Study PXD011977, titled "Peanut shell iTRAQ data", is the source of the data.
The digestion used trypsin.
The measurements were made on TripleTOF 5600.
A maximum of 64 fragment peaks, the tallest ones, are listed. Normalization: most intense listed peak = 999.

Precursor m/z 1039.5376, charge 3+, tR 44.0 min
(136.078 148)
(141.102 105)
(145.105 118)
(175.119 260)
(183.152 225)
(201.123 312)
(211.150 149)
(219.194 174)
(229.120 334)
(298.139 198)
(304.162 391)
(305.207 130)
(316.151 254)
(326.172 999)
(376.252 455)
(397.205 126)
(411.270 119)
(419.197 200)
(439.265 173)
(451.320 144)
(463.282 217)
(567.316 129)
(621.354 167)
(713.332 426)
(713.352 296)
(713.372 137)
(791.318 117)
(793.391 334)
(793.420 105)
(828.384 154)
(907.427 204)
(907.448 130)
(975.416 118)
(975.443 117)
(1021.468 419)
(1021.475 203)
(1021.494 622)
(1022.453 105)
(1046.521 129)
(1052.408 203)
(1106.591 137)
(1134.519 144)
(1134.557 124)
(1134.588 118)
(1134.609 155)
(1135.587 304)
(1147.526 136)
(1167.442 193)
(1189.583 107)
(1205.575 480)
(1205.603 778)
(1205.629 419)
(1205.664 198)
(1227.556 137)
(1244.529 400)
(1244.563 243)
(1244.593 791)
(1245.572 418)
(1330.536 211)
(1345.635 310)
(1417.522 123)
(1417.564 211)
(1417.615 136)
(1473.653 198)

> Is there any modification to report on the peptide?
Yes; an iTRAQ 8-plex tag on the N-terminus.

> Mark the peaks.
326.172 = internal-PLD, 1205.603 = b10, 1021.494 = b8, 376.252 = b1, 713.332 = y5, 793.391 = b6, 1345.635 = y11, 175.119 = y1, 1244.563 = y10, 463.282 = b2, 1473.653 = y12, 621.354 = b4, 136.078 = Imm-Y, 1227.556 = y10-NH3, 1147.526 = y9, 907.448 = b7, 567.316 = internal-PLDLQ, 1134.557 = b9, 975.443 = y7

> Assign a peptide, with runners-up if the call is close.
{"(+304.21)-ASGTGDNNLAPLDLQTPTAFDNNYFR": 0.99}

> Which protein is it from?
Peroxidase (Ahy_A10g048712, A0A445B5N9), residues 225 to 250; the same sequence is also encoded elsewhere (other genes: 1).

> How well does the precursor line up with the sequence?
Expected m/z 1039.5124; deviation +24.2 ppm.

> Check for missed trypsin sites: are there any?
None present.